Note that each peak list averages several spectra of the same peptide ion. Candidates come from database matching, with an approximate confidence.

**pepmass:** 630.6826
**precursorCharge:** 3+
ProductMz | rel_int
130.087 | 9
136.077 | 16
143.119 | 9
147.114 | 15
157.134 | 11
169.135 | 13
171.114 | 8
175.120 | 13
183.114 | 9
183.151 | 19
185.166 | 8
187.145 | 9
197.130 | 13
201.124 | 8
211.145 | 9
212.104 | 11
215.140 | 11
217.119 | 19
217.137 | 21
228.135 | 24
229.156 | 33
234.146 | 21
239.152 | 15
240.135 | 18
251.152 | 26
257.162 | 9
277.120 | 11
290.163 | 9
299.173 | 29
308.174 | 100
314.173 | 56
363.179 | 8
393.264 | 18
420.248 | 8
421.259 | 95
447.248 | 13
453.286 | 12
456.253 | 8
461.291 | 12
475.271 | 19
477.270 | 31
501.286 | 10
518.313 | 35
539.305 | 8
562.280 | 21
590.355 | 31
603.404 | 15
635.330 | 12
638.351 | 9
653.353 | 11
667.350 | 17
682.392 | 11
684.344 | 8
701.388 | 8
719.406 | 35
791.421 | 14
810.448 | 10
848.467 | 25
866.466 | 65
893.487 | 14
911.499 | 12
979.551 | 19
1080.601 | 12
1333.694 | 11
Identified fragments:
| m/z | ion |
|---|---|
| 147.114 | y1 +K |
| 234.146 | y2 +S |
| 420.248 | y4 +SV |
| 477.270 | y5 +G |
| 590.355 | y6 +L |
| 866.466 | y8 +FE |
| 979.551 | y9 +L |
| 1080.601 | y10 +T |
| 257.162 | b2 +KQ |
| 453.286 | b4 +PV |
| 682.392 | b6 +TQ |
| 810.448 | b7 +Q |
| 911.499 | b8 +T |
| 456.253 | b8++ |
| 130.087 | y1-NH3 |
| 217.119 | y2-NH3 |
| 701.388 | y7-H2O |
| 239.152 | b2-H2O |
| 240.135 | b2-NH3 |
| 893.487 | b8-H2O |
| 447.248 | b8-H2O++ |
Candidate sequences:
1) KQPVTQQTLFELGSVSK (0.99)
Modified residues: none
Calculated monoisotopic mass: 1889.0258 Da
Matched intensity: 30%
Source protein: Beta-lactamase (ampC, P00811)
Species: Escherichia coli

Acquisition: Organism(s): Escherichia coli. Fragmented by HCD.